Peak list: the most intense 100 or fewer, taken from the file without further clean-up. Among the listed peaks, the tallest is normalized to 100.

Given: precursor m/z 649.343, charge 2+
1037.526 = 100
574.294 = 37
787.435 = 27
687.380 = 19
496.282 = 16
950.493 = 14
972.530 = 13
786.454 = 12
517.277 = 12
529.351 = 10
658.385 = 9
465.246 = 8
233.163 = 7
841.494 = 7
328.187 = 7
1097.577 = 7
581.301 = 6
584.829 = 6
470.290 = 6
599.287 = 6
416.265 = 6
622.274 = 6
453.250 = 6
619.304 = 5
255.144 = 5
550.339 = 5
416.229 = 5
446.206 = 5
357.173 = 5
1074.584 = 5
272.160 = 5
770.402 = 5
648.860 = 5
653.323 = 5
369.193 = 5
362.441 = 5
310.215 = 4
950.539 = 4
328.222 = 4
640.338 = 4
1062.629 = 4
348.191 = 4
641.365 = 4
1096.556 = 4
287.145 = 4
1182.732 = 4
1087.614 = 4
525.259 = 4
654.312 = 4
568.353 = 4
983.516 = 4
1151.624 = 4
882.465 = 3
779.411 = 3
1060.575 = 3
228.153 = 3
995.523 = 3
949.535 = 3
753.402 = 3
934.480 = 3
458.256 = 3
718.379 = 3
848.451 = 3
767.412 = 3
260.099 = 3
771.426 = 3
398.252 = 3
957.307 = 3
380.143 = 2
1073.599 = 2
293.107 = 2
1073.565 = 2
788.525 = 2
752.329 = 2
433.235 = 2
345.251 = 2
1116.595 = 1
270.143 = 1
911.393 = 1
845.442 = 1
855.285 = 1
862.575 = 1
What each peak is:
1037.526  y8
787.435  y6
950.493  y7
529.351  y4
658.385  y5
233.163  a2
416.265  y3
770.402  y6-NH3
640.338  prec-H2O++
348.191  b3
641.365  y5-NH3
995.523  b8
398.252  y3-H2O
Sequence: FLSYEELLQR [99%]
PTMs: none
Molecular formula: C60H92N14O18
From protein: Inter-alpha-trypsin inhibitor heavy chain H5 (ITIH5, Q86UX2)
Protein positions: 156-165
Protein's organism: Homo sapiens
Residues whose order the peaks leave open: F1-L2, Q9-R10

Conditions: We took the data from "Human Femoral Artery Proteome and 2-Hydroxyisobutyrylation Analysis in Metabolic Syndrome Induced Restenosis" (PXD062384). The analysed material came from Homo sapiens. The protein sample was treated with trypsin for digestion. Mass spectrometer used: timsTOF Pro. Fragment peaks have been charge-reduced to 1+ wherever their charge could be determined.